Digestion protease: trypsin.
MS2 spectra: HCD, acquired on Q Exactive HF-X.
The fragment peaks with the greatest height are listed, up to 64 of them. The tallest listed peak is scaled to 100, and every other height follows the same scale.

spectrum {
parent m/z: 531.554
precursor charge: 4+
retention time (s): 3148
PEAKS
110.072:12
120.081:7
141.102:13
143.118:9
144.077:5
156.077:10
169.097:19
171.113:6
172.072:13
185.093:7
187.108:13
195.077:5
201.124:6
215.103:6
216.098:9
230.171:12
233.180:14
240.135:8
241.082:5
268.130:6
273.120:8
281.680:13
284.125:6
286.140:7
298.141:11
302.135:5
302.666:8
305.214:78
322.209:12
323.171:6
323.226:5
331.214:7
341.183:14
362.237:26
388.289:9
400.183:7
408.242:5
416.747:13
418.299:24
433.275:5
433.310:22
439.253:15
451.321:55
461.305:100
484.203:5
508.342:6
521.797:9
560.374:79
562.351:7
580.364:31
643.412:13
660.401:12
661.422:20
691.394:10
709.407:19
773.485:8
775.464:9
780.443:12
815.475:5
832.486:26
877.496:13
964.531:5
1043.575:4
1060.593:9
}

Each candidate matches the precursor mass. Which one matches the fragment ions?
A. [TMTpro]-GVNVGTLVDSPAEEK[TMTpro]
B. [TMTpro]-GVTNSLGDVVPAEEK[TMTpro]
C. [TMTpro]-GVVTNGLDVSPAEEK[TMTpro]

C, peptide [TMTpro]-GVVTNGLDVSPAEEK[TMTpro]. Matched b and y ions: 10 for A, 9 for B and 14 for C.

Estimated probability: 99%
Peak identities:
- y1, 451.321
- y2, 580.364
- y3, 709.407
- y4, 780.443
- y5, 877.496
- y5++, 439.253
- y6, 964.531
- b1, 362.237
- b2, 461.305
- b3, 560.374
- b4, 661.422
- b5, 775.464
- b6, 832.486
- b8, 1060.593
- y2-H2O, 562.351
- y2-H2O++, 281.680
- y3-H2O, 691.394
- b4-H2O, 643.412
- b8-NH3, 1043.575
- a2, 433.310
- PA-CO internal, 141.102
- GL-CO internal, 143.118
- NG-CO internal, 144.077
- PA internal, 169.097
- GL internal, 171.113
- NG internal, 172.072
- SP internal, 185.093
- VS internal, 187.108
- VT internal, 201.124
- DV internal, 215.103
- TN internal, 216.098
- TNG internal, 273.120
- DVS-H2O internal, 284.125
- GLD internal, 286.140
- PAE internal, 298.141
- DVS internal, 302.135
- NGLD internal, 400.183
- whole tag, 305.214